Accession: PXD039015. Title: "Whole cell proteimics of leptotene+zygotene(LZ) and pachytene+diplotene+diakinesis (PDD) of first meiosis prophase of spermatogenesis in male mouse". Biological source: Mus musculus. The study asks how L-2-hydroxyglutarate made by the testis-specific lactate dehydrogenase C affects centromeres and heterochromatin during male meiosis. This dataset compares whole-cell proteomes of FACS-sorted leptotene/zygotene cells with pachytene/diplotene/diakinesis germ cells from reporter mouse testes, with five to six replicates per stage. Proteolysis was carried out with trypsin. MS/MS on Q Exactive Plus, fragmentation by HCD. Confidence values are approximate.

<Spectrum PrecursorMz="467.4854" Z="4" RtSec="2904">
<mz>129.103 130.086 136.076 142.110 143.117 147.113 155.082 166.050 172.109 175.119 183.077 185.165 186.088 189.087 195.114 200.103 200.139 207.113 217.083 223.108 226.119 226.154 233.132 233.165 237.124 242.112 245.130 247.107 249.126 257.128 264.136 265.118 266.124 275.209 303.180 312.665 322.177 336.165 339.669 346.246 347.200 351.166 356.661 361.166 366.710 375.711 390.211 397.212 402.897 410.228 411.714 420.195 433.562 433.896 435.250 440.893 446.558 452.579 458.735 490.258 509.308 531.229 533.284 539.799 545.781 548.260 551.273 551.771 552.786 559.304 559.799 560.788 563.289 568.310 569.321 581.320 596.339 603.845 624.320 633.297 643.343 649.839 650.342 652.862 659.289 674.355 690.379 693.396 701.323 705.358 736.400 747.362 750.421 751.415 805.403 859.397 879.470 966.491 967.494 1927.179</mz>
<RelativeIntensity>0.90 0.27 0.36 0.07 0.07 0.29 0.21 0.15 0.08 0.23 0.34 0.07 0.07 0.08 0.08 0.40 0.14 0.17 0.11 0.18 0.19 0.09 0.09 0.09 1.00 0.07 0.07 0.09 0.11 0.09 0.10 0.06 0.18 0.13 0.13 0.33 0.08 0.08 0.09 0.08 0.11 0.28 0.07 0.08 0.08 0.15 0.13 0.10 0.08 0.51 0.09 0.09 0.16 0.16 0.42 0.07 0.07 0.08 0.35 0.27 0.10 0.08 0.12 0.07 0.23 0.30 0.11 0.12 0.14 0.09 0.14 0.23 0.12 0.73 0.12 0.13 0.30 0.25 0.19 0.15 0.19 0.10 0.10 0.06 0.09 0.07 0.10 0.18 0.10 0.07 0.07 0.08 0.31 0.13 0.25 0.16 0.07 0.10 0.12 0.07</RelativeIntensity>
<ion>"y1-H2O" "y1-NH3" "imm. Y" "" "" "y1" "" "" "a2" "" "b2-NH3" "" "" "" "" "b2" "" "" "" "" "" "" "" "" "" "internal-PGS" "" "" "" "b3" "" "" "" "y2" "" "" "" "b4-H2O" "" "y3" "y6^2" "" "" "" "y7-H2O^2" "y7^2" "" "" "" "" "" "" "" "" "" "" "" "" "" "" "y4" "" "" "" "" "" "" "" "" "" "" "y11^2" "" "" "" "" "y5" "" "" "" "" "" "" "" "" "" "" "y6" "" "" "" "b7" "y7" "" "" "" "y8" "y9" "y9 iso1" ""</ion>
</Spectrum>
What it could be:
1) AQGPQHQPGSEGPSYAKK	99%
Monoisotopic mass: 1865.9020 Da
Error: +5.6 ppm
Intensity explained: 29%
Bond coverage: 12 of 17
Protein's organism: Mus musculus
Measured neutral mass: 1865.912 Da
Order not shown by the fragments: A1-Q2, P4-Q7, P8-G9